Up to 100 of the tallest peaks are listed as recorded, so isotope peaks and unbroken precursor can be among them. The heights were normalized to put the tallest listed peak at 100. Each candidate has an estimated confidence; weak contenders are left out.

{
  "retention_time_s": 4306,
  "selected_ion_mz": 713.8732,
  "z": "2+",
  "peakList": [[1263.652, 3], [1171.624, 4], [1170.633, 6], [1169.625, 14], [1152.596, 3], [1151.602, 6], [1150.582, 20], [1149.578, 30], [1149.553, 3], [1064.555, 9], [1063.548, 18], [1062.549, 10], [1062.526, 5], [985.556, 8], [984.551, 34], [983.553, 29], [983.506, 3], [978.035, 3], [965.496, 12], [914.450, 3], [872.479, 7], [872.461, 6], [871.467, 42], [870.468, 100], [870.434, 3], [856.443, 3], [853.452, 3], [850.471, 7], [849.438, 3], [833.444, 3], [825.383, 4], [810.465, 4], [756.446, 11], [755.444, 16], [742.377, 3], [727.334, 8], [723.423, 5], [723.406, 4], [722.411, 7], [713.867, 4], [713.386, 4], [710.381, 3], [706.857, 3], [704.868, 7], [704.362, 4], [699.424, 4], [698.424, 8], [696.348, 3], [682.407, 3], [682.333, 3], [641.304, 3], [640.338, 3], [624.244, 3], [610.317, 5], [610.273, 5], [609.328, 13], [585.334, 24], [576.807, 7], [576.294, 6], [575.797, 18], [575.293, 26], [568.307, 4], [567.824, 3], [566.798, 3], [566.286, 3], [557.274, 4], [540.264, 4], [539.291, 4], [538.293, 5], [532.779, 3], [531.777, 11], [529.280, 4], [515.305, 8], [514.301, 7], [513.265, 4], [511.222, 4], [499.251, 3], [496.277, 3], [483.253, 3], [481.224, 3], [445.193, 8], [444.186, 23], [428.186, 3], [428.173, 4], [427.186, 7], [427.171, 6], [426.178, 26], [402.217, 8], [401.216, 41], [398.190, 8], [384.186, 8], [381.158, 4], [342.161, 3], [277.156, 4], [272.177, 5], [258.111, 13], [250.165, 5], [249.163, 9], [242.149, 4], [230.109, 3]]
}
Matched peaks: {"401.216": "y3 +PER", "514.301": "y4 +L", "585.334": "y5 +A", "698.424": "y6 +L", "755.444": "y7 +G", "870.468": "y8 +N[Deamidated]", "983.553": "y9 +L", "1169.625": "y10 +W", "258.111": "b2 +EQ", "444.186": "b3 +W", "557.274": "b4 +L", "384.186": "y3-NH3", "568.307": "y5-NH3", "853.452": "y8-NH3", "576.807": "y10-NH3 2+", "640.338": "y11-H2O 2+", "426.178": "b3-H2O", "825.383": "b7-NH3", "529.280": "a4", "704.868": "p-H2O 2+", "242.149": "int. GLA", "402.217": "y3 isotope", "427.186": "b3-H2O isotope", "428.186": "b3-H2O 2nd isotope", "445.193": "b3 isotope", "699.424": "y6 isotope", "756.446": "y7 isotope", "871.467": "y8 isotope", "872.479": "y8 2nd isotope", "984.551": "y9 isotope", "985.556": "y9 2nd isotope", "1170.633": "y10 isotope"}
Suggested sequence: EQWLN[Deamidated]GLALPER
Confidence: 0.99
Also possible: none
Modifications: deamidation on N5
Theoretical neutral mass: 1425.7252 Da
Explained intensity: 54%
Bond coverage: 8 of 11
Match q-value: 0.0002
Source protein: Spectrin beta chain, non-erythrocytic 2 (SPTBN2, O15020)
Order taken from the database: E1-Q2, P10-R12

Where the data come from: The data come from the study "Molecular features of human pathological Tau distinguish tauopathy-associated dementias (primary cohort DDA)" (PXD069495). Sample species: Homo sapiens. Recorded for this sample: material: cerebral cortex; clinical group: chronic traumatic encephalopathy; extract: sarkosyl-insoluble fraction. Digest: trypsin. Measured on timsTOF Pro.